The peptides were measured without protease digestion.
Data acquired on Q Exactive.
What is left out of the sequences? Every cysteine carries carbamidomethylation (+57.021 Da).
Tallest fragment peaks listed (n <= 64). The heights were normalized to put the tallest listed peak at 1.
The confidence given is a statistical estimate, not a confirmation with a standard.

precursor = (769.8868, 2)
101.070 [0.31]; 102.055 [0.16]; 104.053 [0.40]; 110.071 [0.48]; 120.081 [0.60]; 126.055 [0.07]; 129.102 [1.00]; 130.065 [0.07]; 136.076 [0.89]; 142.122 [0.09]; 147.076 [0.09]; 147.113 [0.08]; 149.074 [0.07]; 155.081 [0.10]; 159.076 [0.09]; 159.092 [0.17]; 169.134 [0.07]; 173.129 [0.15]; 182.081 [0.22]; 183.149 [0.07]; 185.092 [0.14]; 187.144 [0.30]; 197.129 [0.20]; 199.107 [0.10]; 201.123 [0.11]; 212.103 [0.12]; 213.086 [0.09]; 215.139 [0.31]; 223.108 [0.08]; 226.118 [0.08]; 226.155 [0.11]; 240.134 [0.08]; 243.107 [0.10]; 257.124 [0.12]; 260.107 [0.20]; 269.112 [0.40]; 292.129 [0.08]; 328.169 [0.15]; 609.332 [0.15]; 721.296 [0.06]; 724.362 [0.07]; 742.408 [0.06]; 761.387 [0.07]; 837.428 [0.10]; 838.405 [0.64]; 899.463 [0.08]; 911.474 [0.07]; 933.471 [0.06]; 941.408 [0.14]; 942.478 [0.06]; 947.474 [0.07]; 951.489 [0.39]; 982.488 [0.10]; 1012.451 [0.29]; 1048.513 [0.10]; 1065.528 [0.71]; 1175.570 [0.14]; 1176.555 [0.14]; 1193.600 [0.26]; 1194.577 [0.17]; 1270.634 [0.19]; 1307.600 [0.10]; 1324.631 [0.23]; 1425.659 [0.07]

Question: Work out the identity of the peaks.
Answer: imm. Y at 136.076; y9 at 1065.528; y7 at 838.405; y2 at 269.112; imm. M at 104.053; y8 at 951.489; imm. Q at 101.070; b2 at 215.139; a2 at 187.144; y10 at 1193.600; y11 at 1324.631; y1 at 182.081; int MQ at 260.107; b2-H2O at 197.129; b3-H2O at 328.169; y5 at 609.332; y10-H2O at 1175.570; y10-NH3 at 1176.555; y11-NH3 at 1307.600; y9-NH3 at 1048.513; int QN at 243.107; int AS at 159.076; y6 at 724.362; y8-H2O at 933.471

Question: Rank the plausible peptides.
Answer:
#1 ITMQNLNDRLASY (99%)

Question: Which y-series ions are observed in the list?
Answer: y1, y2, y5, y6, y7, y8, y9, y10 and y11.

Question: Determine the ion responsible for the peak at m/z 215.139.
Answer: The peak at m/z 215.139 is b2: the first 2 residues (IT), charge 1+.